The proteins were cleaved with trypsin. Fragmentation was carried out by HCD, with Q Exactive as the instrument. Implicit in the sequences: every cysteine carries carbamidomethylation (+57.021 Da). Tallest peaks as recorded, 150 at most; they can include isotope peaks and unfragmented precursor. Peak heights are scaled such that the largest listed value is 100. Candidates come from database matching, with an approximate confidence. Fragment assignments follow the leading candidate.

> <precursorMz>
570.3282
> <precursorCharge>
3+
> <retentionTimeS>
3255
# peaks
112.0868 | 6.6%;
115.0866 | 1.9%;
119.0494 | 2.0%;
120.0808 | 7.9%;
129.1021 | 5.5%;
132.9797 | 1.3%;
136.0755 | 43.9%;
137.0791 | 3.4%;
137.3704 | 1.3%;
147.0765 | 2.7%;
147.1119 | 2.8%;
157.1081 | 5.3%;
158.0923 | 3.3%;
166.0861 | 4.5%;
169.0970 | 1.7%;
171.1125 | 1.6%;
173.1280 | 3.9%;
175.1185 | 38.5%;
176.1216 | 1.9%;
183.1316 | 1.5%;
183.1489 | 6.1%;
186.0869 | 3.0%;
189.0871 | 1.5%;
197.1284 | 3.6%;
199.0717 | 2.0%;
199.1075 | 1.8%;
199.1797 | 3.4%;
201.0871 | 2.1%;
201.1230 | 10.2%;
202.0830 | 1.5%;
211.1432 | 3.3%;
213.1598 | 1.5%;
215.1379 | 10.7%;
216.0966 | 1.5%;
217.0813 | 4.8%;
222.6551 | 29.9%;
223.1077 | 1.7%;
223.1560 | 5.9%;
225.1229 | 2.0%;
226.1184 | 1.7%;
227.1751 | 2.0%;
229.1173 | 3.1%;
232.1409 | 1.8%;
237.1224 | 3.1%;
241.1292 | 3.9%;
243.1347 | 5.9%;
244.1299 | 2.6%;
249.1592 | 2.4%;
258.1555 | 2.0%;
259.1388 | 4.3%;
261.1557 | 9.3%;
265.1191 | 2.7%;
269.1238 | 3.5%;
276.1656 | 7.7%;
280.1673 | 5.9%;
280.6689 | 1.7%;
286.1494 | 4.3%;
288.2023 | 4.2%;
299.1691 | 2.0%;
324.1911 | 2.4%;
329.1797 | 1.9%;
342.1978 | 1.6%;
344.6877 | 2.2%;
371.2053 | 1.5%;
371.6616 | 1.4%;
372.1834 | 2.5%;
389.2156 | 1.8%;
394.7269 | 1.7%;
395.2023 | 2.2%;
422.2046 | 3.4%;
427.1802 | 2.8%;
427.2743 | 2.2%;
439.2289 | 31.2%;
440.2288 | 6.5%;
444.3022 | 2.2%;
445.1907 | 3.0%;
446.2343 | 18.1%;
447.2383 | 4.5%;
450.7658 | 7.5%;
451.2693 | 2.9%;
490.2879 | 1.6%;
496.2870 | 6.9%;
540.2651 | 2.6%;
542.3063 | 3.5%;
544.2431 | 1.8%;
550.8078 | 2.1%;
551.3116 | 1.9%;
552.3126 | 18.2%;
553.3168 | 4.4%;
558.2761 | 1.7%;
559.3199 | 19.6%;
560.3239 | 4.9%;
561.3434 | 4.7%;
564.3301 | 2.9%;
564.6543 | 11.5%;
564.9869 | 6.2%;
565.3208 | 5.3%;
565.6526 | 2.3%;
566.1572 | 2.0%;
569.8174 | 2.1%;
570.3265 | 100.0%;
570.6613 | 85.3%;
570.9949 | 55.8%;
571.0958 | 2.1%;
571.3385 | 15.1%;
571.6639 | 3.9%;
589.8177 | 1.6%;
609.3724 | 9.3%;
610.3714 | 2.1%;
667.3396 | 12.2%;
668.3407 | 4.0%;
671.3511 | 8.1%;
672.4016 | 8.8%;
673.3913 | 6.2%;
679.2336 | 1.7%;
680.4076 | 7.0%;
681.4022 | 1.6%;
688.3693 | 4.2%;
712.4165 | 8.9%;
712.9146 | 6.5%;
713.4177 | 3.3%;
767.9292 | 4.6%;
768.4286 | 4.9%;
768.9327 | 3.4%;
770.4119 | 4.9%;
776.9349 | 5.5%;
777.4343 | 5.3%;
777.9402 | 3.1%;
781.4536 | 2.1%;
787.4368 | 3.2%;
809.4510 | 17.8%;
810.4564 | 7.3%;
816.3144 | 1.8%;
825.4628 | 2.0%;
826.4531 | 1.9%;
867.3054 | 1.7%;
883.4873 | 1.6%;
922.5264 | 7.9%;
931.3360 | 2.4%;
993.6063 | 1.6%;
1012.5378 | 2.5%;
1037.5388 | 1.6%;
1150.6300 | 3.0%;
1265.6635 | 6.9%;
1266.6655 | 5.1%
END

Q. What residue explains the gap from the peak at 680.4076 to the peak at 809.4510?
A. The match is glutamate (E): gap 129.0434, residue mass 129.0426.

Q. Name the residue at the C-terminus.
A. That is arginine (R).

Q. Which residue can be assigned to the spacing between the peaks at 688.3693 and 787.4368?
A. The interval measures 99.0675 and matches valine (V), residue mass 99.0684.

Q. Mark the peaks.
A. {"570.33": "prec^3", "570.66": "prec^3 13C", "570.99": "prec^3 13C2", "175.12": "y1", "222.66": "y3^2", "559.32": "y4", "809.45": "b7", "564.65": "prec-NH3^3", "215.14": "internal-EL-CO", "201.12": "internal-VE-CO", "609.37": "b5", "712.42": "y12^2", "671.35": "y5-NH3", "922.53": "b8", "450.77": "y7^2", "810.46": "b7 13C", "680.41": "b6", "496.29": "b4", "1265.66": "b11", "112.09": "Imm-R-NH3", "712.91": "y12^2 13C", "564.99": "prec-NH3^3 13C", "183.15": "internal-PL-CO", "243.13": "internal-EL", "280.17": "y4^2", "223.16": "y3^2 13C", "776.93": "y13^2", "157.11": "y1-H2O", "565.32": "prec-NH3^3 13C2", "777.43": "y13^2 13C", "1266.67": "b11 13C", "560.32": "y4 13C", "770.41": "y6-NH3", "768.43": "y13-NH3^2", "767.93": "b13^2", "286.15": "b2", "688.37": "y5", "269.12": "b2-NH3", "542.31": "y4-NH3", "199.18": "internal-LL-CO", "768.93": "y13-NH3^2 13C", "158.09": "y1-NH3", "211.14": "internal-PL", "713.42": "y12^2 13C2", "787.44": "y6", "777.94": "y13^2 13C2", "229.12": "internal-VE", "1150.63": "b10", "451.27": "y7^2 13C", "564.33": "prec-H2O^3", "1012.54": "y8-NH3", "324.19": "internal-ELV-H2O", "565.65": "prec-NH3^3 13C3", "444.30": "y3", "344.69": "y5^2", "427.27": "y3-NH3", "201.09": "internal-AE", "610.37": "b5 13C", "781.45": "a7", "550.81": "y9^2", "227.18": "internal-LL", "225.12": "internal-EL-H2O", "258.16": "a2", "176.12": "y1 13C", "551.31": "y9^2 13C", "280.67": "y4^2 13C", "883.49": "y7-NH3", "342.20": "internal-ELV", "213.16": "internal-LV"}

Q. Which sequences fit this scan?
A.
#1 REPLLAELVEDIRR | confident, 99%

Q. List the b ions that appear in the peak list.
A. b2, b4, b5, b6, b7, b8, b10, b11 and b13.

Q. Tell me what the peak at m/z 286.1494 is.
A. The ion observed at m/z 286.1494 is b2. It represents the first 2 residues (RE), charge 1+.

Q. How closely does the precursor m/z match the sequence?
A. The mass error is -0.2 ppm, as the calculated m/z is 570.3283.

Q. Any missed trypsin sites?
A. missed=2; after R1 and R13.